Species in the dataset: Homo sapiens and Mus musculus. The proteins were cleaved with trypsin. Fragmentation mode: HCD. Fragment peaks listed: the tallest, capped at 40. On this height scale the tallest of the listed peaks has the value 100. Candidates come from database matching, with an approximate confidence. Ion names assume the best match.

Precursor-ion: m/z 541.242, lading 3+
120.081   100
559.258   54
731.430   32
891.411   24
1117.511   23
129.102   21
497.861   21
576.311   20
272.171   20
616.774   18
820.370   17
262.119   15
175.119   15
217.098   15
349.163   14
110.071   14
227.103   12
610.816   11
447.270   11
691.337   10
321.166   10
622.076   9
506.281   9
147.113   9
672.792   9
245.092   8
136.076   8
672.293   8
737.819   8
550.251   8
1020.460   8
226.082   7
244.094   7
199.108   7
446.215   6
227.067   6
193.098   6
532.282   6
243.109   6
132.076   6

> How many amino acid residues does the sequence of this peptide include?
14 residues long.

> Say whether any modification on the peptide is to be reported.
No.

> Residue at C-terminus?
K = lysine.

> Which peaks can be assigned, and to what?
147.113  y1
447.270  y4
576.311  y5
691.337  y6
820.370  y7
891.411  y8
446.215  y8(2+)
1020.460  y9
1117.511  y10
559.258  y10(2+)
616.774  y11(2+)
737.819  y13(2+)
262.119  b2
129.102  y1-H2O
550.251  y10-H2O(2+)
672.293  y12-NH3(2+)
245.092  b2-NH3
199.108  internal-PE-CO
227.103  internal-PE
243.109  internal-NQ
244.094  internal-QD
120.081  imm F
672.792  y12-NH3(2+) M+1

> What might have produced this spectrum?
1. FNQDPEAEDEGRSK - 99%